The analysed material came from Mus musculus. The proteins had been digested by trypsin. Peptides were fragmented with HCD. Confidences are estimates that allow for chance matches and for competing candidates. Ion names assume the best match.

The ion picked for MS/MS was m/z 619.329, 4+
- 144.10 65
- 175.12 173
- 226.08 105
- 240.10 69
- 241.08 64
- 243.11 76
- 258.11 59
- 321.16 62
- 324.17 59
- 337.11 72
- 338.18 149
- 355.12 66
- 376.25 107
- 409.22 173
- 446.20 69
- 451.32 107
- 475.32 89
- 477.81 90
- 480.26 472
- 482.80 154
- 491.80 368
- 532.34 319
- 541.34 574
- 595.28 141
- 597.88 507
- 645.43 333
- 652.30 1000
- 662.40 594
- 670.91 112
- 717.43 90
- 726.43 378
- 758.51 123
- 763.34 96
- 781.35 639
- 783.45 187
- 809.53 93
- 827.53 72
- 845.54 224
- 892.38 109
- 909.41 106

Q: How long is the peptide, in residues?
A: 20 residues long.

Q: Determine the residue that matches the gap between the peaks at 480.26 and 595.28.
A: The residue mass of aspartate (D) is 115.03, which matches the gap of 115.02.

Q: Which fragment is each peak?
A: 175.12 (y1 +R); 338.18 (y2 +Y); 409.22 (y3 +A); 480.26 (y4 +A); 595.28 (y5 +D); 652.30 (y6 +G); 781.35 (y7 +E); 909.41 (y8 +Q); 376.25 (b1 +[TMTpro]-A); 475.32 (b2 +V); 532.34 (b3 +G); 645.43 (b4 +L); 758.51 (b5 +I); 845.54 (b6 +S); 491.80 (b7^2+ +H); 541.34 (b8^2+ +V); 597.88 (b9^2+ +L); 662.40 (b10^2+ +E); 726.43 (b11^2+ +Q); 783.45 (b12^2+ +N); 321.16 (y2-NH3); 763.34 (y7-H2O); 892.38 (y8-NH3); 446.20 (y8-H2O^2+); 827.53 (b6-H2O); 482.80 (b7-H2O^2+); 717.43 (b11-H2O^2+); 240.10 (int EQ-H2O); 243.11 (int QN); 258.11 (int EQ); 324.17 (int SHV)

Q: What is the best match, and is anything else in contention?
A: [TMTpro]-AVGLISHVLEQNQEGDAAYR - secure

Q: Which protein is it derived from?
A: Methylglutaconyl-CoA hydratase, mitochondrial (Auh, Q9JLZ3), residues 225 to 244.

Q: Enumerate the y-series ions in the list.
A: y1, y2, y3, y4, y5, y6, y7 and y8.

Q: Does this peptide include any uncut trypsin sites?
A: None were missed.